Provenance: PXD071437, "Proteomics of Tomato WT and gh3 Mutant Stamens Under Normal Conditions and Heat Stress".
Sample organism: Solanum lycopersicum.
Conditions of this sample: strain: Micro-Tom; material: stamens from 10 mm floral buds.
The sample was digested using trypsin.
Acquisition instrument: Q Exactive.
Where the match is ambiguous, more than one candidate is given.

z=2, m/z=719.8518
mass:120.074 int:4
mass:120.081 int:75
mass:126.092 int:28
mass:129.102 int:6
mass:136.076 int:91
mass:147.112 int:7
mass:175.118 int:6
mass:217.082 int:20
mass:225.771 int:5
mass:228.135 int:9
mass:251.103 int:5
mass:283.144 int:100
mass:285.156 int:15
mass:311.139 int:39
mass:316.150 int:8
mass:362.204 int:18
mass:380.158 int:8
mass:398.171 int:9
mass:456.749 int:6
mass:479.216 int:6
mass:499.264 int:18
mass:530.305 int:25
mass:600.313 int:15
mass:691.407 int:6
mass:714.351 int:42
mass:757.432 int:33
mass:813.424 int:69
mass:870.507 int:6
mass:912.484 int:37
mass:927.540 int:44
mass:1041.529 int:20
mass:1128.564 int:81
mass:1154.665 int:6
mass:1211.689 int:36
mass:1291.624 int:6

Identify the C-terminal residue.
Lysine, written K.

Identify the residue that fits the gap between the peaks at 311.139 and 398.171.
Here the gap is 87.032, a match for serine (S) with its residue mass of 87.032.

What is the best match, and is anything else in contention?
FYSEVVNTHGSAK
Confidence: very strong, 99%
Runners-up: none close

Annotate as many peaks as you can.
283.144 → a2
136.076 → immonium Y
1128.564 → y11
120.081 → immonium F
813.424 → y8
714.351 → y7
311.139 → b2
912.484 → y9
217.082 → internal-SE
1041.529 → y10
362.204 → y4
499.264 → y5
600.313 → y6
398.171 → b3
380.158 → b3-18
316.150 → internal-SEV
147.112 → y1
479.216 → internal-YSEV
1291.624 → y12
456.749 → y9(2+)
129.102 → y1-18
251.103 → internal-YS

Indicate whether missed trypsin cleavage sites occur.
Missed cleavages: none.

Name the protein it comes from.
Pectin acetylesterase (A0A3Q7HJU0), residues 343 to 355.

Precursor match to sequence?
The m/z calculates to 719.8517, so the error is +0.1 ppm.

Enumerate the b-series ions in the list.
b2 and b3.